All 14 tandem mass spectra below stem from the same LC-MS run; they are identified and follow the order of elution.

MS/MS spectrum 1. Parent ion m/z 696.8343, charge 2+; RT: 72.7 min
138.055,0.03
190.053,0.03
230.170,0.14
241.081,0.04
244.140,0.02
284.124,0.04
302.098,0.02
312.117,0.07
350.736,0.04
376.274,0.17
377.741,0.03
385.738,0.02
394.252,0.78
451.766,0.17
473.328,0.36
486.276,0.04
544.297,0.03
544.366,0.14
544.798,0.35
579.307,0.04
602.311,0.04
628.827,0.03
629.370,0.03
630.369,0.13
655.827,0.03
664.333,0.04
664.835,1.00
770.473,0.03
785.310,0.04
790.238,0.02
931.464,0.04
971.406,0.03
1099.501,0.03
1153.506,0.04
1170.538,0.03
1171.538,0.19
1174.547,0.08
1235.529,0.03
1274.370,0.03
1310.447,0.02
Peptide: [+42.0106]-M[+15.9949]DADDSRAPK[+229.1629] (firm, 99%)
Modifications: acetylation on the N-terminus, oxidation on M1 and a TMT 6/10/11-plex tag on K10
Interpreted peaks: 664.835 [precursor-64^2+], 394.252 [y5^2+], 473.328 [y2], 544.798 [y8^2+], 451.766 [y6^2+], 376.274 [y1], 544.366 [y3], 230.170 [tag ion], 312.117 [b3-64], 241.081 [b2-64], 785.310 [b7-64], 602.311 [y9^2+], 190.053 [b1], 770.473 [y5-17], 302.098 [internal-DAD], 385.738 [y5-17^2+], 244.140 [internal-SR]

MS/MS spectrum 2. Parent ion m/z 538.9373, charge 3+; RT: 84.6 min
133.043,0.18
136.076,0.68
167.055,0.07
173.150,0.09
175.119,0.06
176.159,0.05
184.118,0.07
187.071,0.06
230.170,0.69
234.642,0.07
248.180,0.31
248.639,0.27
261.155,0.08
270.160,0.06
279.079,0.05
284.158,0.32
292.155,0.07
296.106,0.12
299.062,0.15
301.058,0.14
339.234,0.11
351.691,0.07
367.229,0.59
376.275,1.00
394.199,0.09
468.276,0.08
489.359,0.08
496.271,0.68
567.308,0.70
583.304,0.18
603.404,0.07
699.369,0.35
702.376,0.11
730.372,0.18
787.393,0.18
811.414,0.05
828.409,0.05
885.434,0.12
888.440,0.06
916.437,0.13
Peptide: [+229.1629]-HEAYGEC[+57.0215]YK[+229.1629] (firm, 99%)
Modifications: a TMT 6/10/11-plex tag on the N-terminus, carbamidomethylation on C7 and a TMT 6/10/11-plex tag on K9
Interpreted peaks: 376.275 [y1], 567.308 [b3], 230.170 [tag ion], 136.076 [Imm-Y], 496.271 [b2], 367.229 [b1], 699.369 [y3], 284.158 [b3^2+], 248.639 [b2^2+], 730.372 [b4], 787.393 [b5], 133.043 [Imm-C(cam)], 916.437 [b6], 885.434 [y5], 339.234 [a1], 702.376 [a4], 394.199 [b5^2+], 468.276 [a2], 184.118 [b1^2+], 888.440 [a6], 187.071 [internal-GE], 828.409 [y4]

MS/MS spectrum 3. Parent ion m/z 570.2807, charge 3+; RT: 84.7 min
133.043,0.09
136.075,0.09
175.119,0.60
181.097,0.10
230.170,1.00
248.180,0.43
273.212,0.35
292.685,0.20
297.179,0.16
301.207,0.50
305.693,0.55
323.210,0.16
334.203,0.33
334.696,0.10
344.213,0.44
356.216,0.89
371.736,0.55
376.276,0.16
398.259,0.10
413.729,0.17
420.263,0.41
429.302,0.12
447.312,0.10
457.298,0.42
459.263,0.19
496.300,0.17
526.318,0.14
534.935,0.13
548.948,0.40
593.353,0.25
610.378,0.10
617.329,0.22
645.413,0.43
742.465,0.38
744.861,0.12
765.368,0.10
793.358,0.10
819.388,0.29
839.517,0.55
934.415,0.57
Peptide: [+229.1629]-NLC[+57.0215]SDDTPM[+15.9949]VRR (firm, 99%)
Modifications: a TMT 6/10/11-plex tag on the N-terminus, carbamidomethylation on C3 and oxidation on M9
Interpreted peaks: 230.170 [tag ion], 175.119 [y1], 934.415 [b6], 344.213 [b1], 457.298 [b2], 548.948 [precursor-64^3+], 819.388 [b5], 617.329 [b3], 429.302 [a2], 610.378 [y5-64], 133.043 [Imm-C(cam)]

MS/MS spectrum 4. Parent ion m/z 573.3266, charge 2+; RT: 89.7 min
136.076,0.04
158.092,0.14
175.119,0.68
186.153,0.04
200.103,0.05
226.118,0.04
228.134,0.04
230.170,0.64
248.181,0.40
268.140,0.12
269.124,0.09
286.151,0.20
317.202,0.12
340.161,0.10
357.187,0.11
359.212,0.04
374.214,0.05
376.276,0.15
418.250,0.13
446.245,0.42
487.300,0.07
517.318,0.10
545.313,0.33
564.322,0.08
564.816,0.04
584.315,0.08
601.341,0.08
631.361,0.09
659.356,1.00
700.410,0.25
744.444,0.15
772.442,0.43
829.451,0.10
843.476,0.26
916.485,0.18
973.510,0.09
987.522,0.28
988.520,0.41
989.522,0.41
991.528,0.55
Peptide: [+229.1629]-SEVNLAQR (firm, 99%)
Modifications: a TMT 6/10/11-plex tag on the N-terminus
Interpreted peaks: 659.356 [b4], 175.119 [y1], 230.170 [tag ion], 772.442 [b5], 446.245 [b2], 545.313 [b3], 843.476 [b6], 700.410 [y6], 286.151 [y2-17], 744.444 [a5], 158.092 [y1-17], 418.250 [a2], 317.202 [b1], 357.187 [y3-17], 517.318 [a3], 829.451 [y7], 631.361 [a4], 564.322 [precursor-18^2+], 601.341 [y5], 584.315 [y5-17], 487.300 [y4], 374.214 [y3], 200.103 [internal-AQ], 564.816 [precursor-17^2+], 228.134 [internal-NL]

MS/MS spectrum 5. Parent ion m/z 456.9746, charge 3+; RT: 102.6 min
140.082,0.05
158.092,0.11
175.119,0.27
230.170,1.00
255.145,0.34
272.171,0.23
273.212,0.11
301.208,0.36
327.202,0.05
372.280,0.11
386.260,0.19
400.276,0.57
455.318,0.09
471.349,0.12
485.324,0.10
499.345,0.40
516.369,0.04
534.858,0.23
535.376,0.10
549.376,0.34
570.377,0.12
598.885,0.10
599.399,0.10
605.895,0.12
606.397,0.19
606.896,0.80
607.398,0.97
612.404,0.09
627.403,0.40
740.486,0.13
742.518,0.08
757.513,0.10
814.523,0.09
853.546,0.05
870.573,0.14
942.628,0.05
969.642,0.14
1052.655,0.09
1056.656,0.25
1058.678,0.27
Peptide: [+229.1629]-AVVQLK[+229.1629]PR (firm, 99%)
Modifications: a TMT 6/10/11-plex tag on the N-terminus and a TMT 6/10/11-plex tag on K6
Interpreted peaks: 230.170 [tag ion], 400.276 [b2], 499.345 [b3], 627.403 [b4], 301.208 [b1], 255.145 [y2-17], 549.376 [b6^2+], 175.119 [y1], 534.858 [y7^2+], 272.171 [y2], 870.573 [y5], 969.642 [y6], 740.486 [b5], 471.349 [a3], 273.212 [a1], 372.280 [a2], 158.092 [y1-17], 485.324 [y6^2+], 455.318 [internal-K[+229.1629]P], 612.404 [y3-17], 742.518 [y4], 327.202 [internal-VVQ], 853.546 [y5-17]

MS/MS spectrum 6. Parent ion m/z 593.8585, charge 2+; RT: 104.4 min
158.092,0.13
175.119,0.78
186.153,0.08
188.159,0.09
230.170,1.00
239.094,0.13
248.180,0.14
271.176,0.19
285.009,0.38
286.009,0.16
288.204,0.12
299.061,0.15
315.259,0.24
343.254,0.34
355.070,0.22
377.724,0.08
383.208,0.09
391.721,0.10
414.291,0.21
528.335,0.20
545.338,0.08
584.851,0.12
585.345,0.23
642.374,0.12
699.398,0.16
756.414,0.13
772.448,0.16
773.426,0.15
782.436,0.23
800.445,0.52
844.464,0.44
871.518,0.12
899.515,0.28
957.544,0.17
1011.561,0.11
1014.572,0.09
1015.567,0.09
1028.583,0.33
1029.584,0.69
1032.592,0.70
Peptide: [+229.1629]-LANNGTVLR (firm, 99%)
Modifications: a TMT 6/10/11-plex tag on the N-terminus
Interpreted peaks: 230.170 [tag ion], 175.119 [y1], 800.445 [b6], 844.464 [y8], 343.254 [b1], 899.515 [b7], 315.259 [a1], 585.345 [precursor-17^2+], 782.436 [b6-18], 414.291 [b2], 528.335 [b3], 271.176 [y2-17], 699.398 [b5], 772.448 [a6], 773.426 [y7], 158.092 [y1-17], 642.374 [b4], 871.518 [a7], 288.204 [y2], 584.851 [precursor-18^2+], 545.338 [y5]

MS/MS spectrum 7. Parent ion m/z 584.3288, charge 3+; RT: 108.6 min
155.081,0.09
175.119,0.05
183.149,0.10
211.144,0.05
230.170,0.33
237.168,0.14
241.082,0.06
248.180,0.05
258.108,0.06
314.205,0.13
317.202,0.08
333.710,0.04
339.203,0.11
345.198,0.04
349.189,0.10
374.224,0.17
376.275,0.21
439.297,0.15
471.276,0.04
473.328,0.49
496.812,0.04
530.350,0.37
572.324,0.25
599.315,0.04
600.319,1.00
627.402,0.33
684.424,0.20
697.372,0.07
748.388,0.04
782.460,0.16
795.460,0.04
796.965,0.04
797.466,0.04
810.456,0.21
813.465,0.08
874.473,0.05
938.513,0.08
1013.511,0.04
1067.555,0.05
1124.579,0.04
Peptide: [+229.1629]-SGPEPLQEGPGPK[+229.1629] (firm, 99%)
Modifications: a TMT 6/10/11-plex tag on the N-terminus and a TMT 6/10/11-plex tag on K13
Interpreted peaks: 600.319 [b4], 473.328 [y2], 530.350 [y3], 230.170 [tag ion], 627.402 [y4], 572.324 [a4], 810.456 [b6], 376.275 [y1], 684.424 [y5], 374.224 [b2], 782.460 [a6], 237.168 [y2^2+], 314.205 [y4^2+], 339.203 [internal-PLQ], 183.149 [internal-PL-28], 155.081 [internal-GP], 317.202 [b1], 938.513 [b7], 813.465 [y6], 697.372 [b5], 258.108 [internal-QE], 1067.555 [b8], 211.144 [internal-PL], 795.460 [y6-18], 471.276 [b3], 1124.579 [b9]

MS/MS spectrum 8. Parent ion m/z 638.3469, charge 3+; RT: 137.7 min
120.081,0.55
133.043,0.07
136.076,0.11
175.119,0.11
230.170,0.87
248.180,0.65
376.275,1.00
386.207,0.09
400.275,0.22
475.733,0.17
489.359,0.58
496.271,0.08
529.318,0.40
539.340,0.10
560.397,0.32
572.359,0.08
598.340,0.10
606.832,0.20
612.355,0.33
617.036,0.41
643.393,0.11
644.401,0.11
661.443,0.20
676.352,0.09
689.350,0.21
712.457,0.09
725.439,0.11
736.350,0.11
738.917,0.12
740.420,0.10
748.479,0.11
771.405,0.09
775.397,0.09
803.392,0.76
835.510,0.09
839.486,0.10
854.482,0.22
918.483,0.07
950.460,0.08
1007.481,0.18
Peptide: [+229.1629]-GLEC[+57.0215]NFGASSTALK[+229.1629] (firm, 99%)
Modifications: a TMT 6/10/11-plex tag on the N-terminus, carbamidomethylation on C4 and a TMT 6/10/11-plex tag on K14
Interpreted peaks: 376.275 [y1], 230.170 [tag ion], 803.392 [b5], 489.359 [y2], 120.081 [Imm-F], 529.318 [b3], 560.397 [y3], 400.275 [b2], 689.350 [b4], 661.443 [y4], 1007.481 [b7], 748.479 [y5], 835.510 [y6], 775.397 [a5], 950.460 [b6], 133.043 [Imm-C(cam)]

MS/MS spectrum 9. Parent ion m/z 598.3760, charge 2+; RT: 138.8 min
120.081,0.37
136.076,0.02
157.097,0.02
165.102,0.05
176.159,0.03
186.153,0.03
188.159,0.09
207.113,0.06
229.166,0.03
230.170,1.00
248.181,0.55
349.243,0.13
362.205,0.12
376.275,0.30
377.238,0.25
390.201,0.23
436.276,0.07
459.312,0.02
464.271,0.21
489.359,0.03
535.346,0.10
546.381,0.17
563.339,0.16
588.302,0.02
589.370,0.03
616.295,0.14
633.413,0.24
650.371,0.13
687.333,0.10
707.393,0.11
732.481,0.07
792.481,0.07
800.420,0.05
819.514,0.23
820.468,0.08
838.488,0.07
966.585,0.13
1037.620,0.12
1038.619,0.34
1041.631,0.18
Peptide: [+229.1629]-FSVSGLK[+229.1629] (firm, 99%)
Modifications: a TMT 6/10/11-plex tag on the N-terminus and a TMT 6/10/11-plex tag on K7
Interpreted peaks: 230.170 [tag ion], 120.081 [Imm-F], 376.275 [y1], 377.238 [b1], 633.413 [y4], 819.514 [y6], 464.271 [b2], 546.381 [y3], 563.339 [b3], 349.243 [a1], 650.371 [b4], 707.393 [b5], 535.346 [a3], 732.481 [y5], 436.276 [a2], 489.359 [y2], 589.370 [precursor-18^2+]

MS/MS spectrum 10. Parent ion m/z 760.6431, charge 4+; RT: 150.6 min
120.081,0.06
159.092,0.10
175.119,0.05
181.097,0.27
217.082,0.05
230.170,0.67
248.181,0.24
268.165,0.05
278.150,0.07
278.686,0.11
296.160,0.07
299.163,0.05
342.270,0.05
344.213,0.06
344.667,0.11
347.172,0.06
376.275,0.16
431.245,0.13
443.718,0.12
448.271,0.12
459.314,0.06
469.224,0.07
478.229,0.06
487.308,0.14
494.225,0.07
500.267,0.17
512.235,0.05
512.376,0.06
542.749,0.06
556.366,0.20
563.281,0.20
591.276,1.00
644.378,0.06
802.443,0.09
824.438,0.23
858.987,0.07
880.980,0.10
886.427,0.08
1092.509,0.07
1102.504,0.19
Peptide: [+229.1629]-NSC[+57.0215]PPTSELLGTSDRLFWEPM[+15.9949]K[+229.1629] (good, 90%)
Modifications: a TMT 6/10/11-plex tag on the N-terminus, carbamidomethylation on C3, oxidation on M21 and a TMT 6/10/11-plex tag on K22
Interpreted peaks: 591.276 [b3], 230.170 [tag ion], 563.281 [a3], 556.366 [y3-64], 1102.504 [b8], 376.275 [y1], 431.245 [b2], 159.092 [Imm-W], 886.427 [b6], 296.160 [internal-PPT], 278.150 [internal-PPT-18], 344.213 [b1], 120.081 [Imm-F], 459.314 [y2-64], 512.235 [internal-PPTSE]

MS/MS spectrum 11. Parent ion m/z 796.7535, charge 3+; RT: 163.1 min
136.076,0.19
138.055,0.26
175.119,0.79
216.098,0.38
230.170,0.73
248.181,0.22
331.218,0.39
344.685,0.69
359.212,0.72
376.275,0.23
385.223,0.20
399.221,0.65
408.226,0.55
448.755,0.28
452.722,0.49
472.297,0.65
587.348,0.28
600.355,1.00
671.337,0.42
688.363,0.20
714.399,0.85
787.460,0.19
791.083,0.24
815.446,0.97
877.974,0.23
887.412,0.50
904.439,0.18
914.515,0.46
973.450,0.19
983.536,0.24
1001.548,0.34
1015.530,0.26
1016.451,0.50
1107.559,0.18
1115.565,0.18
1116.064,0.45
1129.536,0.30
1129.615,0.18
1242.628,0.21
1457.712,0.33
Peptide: [+229.1629]-ELQNTVSQLLESEGWNRR (firm, 99%)
Modifications: a TMT 6/10/11-plex tag on the N-terminus
Interpreted peaks: 600.355 [b3], 815.446 [b5], 714.399 [b4], 175.119 [y1], 230.170 [tag ion], 359.212 [b1], 344.685 [y5^2+], 472.297 [b2], 1016.451 [y8-17], 887.412 [y7-17], 452.722 [y7^2+], 914.515 [b6], 671.337 [y5-17], 331.218 [y2], 216.098 [internal-NT], 1001.548 [b7], 1457.712 [y12-17], 1129.536 [y9-17], 1015.530 [y17^2+], 791.083 [precursor-17^3+], 983.536 [b7-18], 1242.628 [y10-17], 688.363 [y5], 904.439 [y7], 1129.615 [b8]

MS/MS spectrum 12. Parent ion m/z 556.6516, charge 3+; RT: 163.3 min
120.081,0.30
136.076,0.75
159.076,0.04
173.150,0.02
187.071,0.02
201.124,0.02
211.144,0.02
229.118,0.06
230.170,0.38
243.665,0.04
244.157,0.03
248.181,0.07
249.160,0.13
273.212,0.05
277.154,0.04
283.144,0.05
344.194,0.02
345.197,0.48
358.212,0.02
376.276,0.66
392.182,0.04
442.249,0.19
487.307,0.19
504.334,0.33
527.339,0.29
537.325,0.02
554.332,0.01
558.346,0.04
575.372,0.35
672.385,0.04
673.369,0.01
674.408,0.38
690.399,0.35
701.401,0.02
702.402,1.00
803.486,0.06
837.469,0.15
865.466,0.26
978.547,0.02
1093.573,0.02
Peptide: [+229.1629]-DPLFYLDAQK[+229.1629] (firm, 99%)
Modifications: a TMT 6/10/11-plex tag on the N-terminus and a TMT 6/10/11-plex tag on K10
Interpreted peaks: 702.402 [b4], 136.076 [Imm-Y], 376.276 [y1], 345.197 [b1], 674.408 [a4], 230.170 [tag ion], 575.372 [y3], 690.399 [y4], 504.334 [y2], 120.081 [Imm-F], 527.339 [a3], 865.466 [b5], 487.307 [y2-17], 442.249 [b2], 837.469 [a5], 249.160 [internal-YL-28], 803.486 [y5], 229.118 [internal-LD], 392.182 [internal-YLD], 159.076 [internal-DA-28], 558.346 [y3-17], 277.154 [internal-YL], 672.385 [y4-18], 244.157 [y2-17^2+], 201.124 [internal-LD-28], 211.144 [internal-PL], 1093.573 [b7], 187.071 [internal-DA], 358.212 [internal-PLF], 537.325 [b3-18], 978.547 [b6], 673.369 [y4-17]

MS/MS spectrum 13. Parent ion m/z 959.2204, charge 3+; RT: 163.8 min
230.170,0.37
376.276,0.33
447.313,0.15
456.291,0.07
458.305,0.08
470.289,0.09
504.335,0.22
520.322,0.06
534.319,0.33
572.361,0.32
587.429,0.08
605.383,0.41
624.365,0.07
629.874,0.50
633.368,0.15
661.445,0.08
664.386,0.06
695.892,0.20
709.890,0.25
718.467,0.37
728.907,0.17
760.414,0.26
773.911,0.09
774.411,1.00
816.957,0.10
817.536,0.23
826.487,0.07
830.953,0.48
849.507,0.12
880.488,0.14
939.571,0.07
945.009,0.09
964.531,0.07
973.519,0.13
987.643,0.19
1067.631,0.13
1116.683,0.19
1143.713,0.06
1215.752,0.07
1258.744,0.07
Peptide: [+229.1629]-K[+229.1629]LGGTIDDC[+57.0215]ELVEGLVLTQK[+229.1629] (firm, 99%)
Modifications: a TMT 6/10/11-plex tag on the N-terminus, a TMT 6/10/11-plex tag on K1, carbamidomethylation on C9 and a TMT 6/10/11-plex tag on K20
Interpreted peaks: 774.411 [b10^2+], 629.874 [b8^2+], 830.953 [b11^2+], 605.383 [y3], 718.467 [y4], 230.170 [tag ion], 376.276 [y1], 572.361 [b7^2+], 709.890 [b9^2+], 817.536 [y5], 504.335 [y2], 1116.683 [y8], 987.643 [y7], 880.488 [b12^2+], 973.519 [b14^2+], 945.009 [b13^2+], 458.305 [b5^2+], 587.429 [b1], 1215.752 [y9], 1258.744 [b8], 1143.713 [b7]

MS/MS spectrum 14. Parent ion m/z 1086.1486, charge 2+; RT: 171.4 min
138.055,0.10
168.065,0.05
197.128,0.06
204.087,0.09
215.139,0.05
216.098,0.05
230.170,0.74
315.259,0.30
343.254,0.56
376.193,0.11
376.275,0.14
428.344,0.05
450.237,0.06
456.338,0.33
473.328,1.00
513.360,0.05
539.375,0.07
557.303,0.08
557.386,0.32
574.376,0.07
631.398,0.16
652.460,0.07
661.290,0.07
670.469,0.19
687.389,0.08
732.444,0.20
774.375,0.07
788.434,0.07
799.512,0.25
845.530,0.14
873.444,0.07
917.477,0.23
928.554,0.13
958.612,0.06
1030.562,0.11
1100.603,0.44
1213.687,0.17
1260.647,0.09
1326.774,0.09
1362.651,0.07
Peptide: [+229.1629]-IITLEEGDIILTGTPK[+229.1629] (firm, 99%)
Modifications: a TMT 6/10/11-plex tag on the N-terminus and a TMT 6/10/11-plex tag on K16
Interpreted peaks: 473.328 [y2], 230.170 [tag ion], 343.254 [b1], 1100.603 [b8], 456.338 [b2], 557.386 [b3], 315.259 [a1], 799.512 [b5], 732.444 [y5], 670.469 [b4], 1213.687 [b9], 631.398 [y4], 845.530 [y6], 376.275 [y1], 928.554 [b6], 1326.774 [b10], 539.375 [b3-18], 652.460 [b4-18], 574.376 [y3], 197.128 [internal-IT-18], 958.612 [y7], 428.344 [a2], 215.139 [internal-IT]

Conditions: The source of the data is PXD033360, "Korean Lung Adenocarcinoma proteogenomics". Sampled organism(s): Homo sapiens. Proteins were subjected to digestion with trypsin. The instrument was Q Exactive, and the fragmentation method was HCD.